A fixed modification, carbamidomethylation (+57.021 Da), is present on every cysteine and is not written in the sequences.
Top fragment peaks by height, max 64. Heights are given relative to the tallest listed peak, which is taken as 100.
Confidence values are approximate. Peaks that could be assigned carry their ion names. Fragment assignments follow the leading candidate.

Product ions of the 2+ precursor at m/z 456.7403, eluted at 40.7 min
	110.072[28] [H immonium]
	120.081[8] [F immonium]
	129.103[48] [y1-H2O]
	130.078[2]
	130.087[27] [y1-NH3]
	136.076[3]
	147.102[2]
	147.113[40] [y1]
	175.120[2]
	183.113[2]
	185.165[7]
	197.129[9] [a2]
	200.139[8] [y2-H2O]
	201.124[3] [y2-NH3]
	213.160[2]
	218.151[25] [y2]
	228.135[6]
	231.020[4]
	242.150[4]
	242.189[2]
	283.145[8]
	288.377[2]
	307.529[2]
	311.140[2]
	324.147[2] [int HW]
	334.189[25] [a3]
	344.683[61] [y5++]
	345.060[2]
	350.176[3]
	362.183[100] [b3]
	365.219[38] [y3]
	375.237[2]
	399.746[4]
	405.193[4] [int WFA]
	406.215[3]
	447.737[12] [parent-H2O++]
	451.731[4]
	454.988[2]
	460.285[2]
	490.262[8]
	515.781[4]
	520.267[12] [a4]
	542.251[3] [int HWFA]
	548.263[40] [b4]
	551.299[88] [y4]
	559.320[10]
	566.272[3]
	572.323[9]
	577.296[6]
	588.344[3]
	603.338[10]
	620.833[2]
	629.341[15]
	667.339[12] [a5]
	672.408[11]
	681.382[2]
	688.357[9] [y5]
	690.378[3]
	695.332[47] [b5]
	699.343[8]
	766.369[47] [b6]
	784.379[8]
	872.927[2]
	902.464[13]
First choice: [Gln->pyro-Glu]-QLHWFAK, almost certain
Precursor error: +0.7 ppm
Intensity explained: 79%
Protein match: Volume-regulated anion channel subunit LRRC8B (LRRC8B, Q6P9F7)
Organism: Homo sapiens

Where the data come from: Organism: Homo sapiens. The proteins were cleaved with trypsin. Ion dissociation was performed by HCD.